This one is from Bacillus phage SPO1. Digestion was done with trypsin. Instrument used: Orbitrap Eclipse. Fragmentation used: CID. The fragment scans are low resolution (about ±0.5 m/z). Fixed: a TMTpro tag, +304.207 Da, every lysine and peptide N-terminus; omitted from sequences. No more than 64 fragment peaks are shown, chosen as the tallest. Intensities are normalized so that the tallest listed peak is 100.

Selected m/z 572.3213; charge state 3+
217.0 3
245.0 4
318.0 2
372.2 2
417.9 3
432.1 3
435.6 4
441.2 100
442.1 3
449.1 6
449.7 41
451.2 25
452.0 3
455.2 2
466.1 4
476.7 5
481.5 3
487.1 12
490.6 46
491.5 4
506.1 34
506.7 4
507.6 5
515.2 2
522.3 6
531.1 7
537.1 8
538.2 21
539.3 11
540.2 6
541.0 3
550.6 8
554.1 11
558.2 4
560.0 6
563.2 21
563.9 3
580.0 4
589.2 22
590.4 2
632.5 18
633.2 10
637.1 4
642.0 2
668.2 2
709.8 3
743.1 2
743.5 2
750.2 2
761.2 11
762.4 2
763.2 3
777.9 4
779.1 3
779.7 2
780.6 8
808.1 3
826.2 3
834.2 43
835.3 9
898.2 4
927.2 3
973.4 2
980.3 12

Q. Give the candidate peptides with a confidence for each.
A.
#1 LTDEAPM[+15.9949]VSK - secure

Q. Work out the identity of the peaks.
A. 441.2 is y5²⁺, 834.2 is b5, 451.2 is y1, 589.2 is b8²⁺, 538.2 is y2, 632.5 is b9²⁺, 835.3 is b5 13C, 476.7 is y6²⁺, 452.0 is y1 13C, 763.2 is b4

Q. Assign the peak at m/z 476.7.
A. The signal at m/z 476.7 is annotated y6²⁺: the last 6 residues (APMVSK), charge 2+.

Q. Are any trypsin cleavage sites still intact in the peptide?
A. No.

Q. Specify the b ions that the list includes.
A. b4, b5, b8 and b9.

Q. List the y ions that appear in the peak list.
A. y1, y2, y5 and y6.